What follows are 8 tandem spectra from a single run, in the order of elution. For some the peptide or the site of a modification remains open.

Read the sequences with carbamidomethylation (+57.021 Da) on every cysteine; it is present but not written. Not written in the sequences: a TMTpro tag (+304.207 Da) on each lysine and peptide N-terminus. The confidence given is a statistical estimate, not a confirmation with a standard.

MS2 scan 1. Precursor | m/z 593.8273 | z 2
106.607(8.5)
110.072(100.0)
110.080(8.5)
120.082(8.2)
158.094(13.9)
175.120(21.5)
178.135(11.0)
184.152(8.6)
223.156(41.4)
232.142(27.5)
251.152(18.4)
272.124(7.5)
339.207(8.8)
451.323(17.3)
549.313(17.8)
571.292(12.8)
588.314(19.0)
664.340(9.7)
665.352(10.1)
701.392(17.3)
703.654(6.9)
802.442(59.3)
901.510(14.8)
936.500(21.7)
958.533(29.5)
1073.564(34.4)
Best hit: unassigned

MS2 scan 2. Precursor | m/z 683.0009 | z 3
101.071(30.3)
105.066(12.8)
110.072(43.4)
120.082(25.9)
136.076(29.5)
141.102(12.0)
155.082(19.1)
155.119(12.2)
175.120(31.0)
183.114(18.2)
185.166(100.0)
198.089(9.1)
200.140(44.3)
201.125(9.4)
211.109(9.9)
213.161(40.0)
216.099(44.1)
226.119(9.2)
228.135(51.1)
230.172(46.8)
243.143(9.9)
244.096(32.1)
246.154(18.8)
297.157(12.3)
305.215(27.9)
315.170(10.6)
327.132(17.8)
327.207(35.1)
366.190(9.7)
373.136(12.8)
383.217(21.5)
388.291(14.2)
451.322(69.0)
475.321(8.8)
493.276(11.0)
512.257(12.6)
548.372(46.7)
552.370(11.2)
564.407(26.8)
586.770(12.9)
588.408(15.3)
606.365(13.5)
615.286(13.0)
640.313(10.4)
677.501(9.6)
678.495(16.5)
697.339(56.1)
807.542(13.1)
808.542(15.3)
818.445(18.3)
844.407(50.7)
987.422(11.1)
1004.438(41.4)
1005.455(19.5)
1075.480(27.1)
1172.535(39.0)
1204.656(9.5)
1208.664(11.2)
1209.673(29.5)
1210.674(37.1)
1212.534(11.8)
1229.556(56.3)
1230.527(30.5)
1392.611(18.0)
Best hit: unassigned

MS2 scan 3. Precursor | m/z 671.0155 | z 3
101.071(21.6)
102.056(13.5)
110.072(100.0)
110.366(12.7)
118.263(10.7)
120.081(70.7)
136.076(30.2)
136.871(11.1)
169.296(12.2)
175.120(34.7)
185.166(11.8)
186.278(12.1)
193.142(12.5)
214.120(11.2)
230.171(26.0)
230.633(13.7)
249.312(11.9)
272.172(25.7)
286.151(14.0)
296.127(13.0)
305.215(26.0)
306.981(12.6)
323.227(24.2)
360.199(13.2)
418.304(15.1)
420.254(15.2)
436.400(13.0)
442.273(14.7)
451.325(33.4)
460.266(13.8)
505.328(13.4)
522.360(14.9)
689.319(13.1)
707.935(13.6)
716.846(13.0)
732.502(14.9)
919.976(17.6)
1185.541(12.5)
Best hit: not identified

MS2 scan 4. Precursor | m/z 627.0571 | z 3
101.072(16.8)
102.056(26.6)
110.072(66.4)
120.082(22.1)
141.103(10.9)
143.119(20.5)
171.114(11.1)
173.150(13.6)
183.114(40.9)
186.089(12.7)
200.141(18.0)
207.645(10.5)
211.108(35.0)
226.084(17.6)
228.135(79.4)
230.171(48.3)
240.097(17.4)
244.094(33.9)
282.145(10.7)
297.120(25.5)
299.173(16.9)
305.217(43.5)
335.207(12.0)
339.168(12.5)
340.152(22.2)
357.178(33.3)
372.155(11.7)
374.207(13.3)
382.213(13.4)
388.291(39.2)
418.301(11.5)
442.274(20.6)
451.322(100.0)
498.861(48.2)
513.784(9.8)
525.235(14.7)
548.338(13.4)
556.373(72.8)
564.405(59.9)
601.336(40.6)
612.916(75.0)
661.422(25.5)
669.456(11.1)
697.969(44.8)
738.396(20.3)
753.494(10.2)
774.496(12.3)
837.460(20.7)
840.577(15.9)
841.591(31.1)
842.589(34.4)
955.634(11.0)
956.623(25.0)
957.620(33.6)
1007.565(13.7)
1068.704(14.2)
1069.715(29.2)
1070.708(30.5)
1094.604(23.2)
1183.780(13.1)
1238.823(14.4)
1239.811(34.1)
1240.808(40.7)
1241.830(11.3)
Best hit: unidentified

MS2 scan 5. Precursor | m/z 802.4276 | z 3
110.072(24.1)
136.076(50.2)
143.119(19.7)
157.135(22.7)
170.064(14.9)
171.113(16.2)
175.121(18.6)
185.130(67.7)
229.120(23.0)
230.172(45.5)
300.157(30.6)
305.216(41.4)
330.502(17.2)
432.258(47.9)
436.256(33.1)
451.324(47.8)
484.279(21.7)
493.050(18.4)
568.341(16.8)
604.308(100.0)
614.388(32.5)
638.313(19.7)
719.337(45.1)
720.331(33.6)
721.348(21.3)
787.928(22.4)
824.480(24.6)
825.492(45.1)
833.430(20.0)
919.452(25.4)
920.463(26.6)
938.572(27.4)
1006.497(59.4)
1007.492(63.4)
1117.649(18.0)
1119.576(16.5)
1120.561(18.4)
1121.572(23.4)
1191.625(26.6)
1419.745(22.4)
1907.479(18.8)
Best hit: no reliable match

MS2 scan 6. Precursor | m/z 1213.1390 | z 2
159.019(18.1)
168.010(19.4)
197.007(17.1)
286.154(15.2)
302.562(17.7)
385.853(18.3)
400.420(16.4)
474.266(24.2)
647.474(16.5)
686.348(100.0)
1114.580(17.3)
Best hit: unassigned

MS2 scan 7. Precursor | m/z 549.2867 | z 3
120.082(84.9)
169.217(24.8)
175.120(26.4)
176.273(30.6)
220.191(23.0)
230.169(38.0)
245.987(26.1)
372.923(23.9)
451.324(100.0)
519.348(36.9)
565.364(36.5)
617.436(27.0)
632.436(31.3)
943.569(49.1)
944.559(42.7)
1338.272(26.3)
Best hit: unassigned

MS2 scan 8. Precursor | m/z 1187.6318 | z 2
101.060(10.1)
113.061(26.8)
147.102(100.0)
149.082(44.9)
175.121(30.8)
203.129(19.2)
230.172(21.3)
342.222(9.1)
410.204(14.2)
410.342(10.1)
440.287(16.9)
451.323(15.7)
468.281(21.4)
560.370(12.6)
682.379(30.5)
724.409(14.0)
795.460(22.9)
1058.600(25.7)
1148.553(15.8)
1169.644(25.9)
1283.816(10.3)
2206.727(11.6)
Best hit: YVDLIEEQLNEALTTYR
Estimated probability: 0.90
Runners-up: none close
Peak labels:
- y1, 175.12
- a1, 440.29
- b1, 468.28
- b3, 682.38
- y6, 724.41
- b4, 795.46

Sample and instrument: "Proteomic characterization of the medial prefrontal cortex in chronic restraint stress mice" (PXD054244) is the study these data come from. Origin (species): Mus musculus. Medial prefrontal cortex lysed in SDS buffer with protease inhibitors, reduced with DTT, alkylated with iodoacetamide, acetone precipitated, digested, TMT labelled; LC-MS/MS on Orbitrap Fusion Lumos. Experimental condition: material: medial prefrontal cortex. Digested with trypsin. MS/MS acquired on Orbitrap Fusion Lumos.